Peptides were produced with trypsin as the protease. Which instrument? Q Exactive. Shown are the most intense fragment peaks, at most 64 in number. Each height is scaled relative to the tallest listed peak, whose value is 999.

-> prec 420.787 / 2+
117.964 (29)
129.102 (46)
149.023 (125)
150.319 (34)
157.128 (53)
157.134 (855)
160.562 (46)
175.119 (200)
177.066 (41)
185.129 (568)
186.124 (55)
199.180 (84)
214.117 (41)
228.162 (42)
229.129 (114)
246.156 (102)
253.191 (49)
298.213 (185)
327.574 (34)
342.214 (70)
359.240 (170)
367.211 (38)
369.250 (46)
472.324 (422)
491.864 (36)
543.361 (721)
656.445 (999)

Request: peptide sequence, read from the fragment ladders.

The precursor, m/z 420.787 with charge state 2+, has neutral mass 839.559 Da.

For the y series, read from the C-terminus and start from water plus a proton (19.018):
y1 175.119: +156.101 = R
y2 246.156: +71.037 = A
y3 359.240: +113.084 = L/I
y4 472.324: +113.084 = L/I
y5 543.361: +71.037 = A
y6 656.445: +113.084 = L/I
From the last y ion to the intact peptide (MH+): 184.12 = possibly A + L/I

b ladder, read from the N-terminal end, beginning with a proton (1.007):
b2 185.129: +184.122 = possibly A + L/I
b3 298.213: +113.084 = L/I
b4 369.250: +71.037 = A

What the steps support is <184.122>LALLAR; they leave the rest open. L is written for L/I.

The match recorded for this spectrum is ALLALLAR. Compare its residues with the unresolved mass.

AL weighs 184.121, for the gap of 184.122.
Whole peptide: calculated 839.559 Da, measured 839.559.

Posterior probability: 0.99
Fragment annotation: y6+ 656.445, a2+ 157.134, y5+ 543.361, b2+ 185.129, y4+ 472.324, y1+ 175.119, b3+ 298.213, y3+ 359.240, y2-NH3+ 229.129, y2+ 246.156, y3-NH3+ 342.214, b4+ 369.250